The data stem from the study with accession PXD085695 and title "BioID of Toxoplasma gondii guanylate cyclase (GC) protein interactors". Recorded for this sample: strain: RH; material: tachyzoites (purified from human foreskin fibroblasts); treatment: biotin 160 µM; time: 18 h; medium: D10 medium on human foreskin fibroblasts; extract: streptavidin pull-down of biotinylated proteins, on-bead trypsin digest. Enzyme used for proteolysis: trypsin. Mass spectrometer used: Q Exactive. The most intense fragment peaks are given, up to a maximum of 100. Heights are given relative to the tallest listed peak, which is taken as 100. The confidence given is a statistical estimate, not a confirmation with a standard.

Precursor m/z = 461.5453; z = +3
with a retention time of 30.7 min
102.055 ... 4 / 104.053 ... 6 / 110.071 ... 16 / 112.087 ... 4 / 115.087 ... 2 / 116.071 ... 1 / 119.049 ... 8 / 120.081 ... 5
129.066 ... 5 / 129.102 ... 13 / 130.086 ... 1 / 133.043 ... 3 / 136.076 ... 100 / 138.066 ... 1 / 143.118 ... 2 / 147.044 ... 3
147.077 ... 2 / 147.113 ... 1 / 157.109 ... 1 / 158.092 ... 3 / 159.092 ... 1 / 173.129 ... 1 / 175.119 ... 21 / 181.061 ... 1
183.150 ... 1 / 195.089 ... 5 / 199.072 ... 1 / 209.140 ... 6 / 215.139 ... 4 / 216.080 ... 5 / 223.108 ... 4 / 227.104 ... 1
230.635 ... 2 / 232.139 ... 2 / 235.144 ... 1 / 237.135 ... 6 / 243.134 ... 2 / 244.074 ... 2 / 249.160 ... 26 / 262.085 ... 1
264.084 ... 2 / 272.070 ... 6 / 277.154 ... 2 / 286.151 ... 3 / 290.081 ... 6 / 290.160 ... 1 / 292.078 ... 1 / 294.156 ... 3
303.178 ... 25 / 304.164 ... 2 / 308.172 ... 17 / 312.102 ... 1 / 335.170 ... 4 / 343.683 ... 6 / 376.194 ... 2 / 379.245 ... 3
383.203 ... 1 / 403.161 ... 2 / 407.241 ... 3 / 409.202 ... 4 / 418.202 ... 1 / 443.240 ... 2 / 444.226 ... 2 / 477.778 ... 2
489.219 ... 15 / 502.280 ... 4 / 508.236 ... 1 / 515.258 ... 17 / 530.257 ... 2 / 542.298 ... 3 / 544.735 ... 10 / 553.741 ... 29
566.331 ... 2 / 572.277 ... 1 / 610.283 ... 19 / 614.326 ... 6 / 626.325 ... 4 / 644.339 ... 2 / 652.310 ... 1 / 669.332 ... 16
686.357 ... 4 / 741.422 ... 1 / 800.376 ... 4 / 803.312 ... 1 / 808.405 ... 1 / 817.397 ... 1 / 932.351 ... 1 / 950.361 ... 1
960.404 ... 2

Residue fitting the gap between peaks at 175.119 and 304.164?
It works out to 129.045, which fits glutamate (E) (residue mass 129.043).

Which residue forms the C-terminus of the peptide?
R, arginine.

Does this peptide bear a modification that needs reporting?
Yes, it bears carbamidomethylation on C4.

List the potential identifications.
YLEC[Carbamidomethyl]MPERER - confident

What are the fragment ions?
102.055 = immonium E, 104.053 = immonium M, 112.087 = immonium R-NH3, 133.043 = immonium C(cam), 136.076 = immonium Y, 157.109 = y1-H2O, 158.092 = y1-NH3, 175.119 = y1, 215.139 = LE-CO internal, 227.104 = PE internal, 230.635 = y3 2+, 243.134 = LE internal, 249.160 = a2, 262.085 = EC[Carbamidomethyl]-CO internal, 264.084 = C[Carbamidomethyl]M-CO internal, 272.070 = EC[Carbamidomethyl]-H2O internal, 277.154 = b2, 286.151 = y2-H2O, 290.081 = EC[Carbamidomethyl] internal, 292.078 = C[Carbamidomethyl]M internal, 304.164 = y2, 335.170 = y5-NH3 2+, 343.683 = y5 2+, 383.203 = PER internal, 409.202 = y6 2+, 443.240 = y3-NH3, 489.219 = y7 2+, 544.735 = y8-H2O 2+, 553.741 = y8 2+, 572.277 = y4-NH3, 610.283 = y9 2+, 669.332 = y5-NH3, 686.357 = y5, 800.376 = y6-NH3, 817.397 = y6, 960.404 = y7-NH3

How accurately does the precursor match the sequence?
Theory gives m/z 461.5446; the error is then +1.6 ppm.

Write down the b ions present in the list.
b2.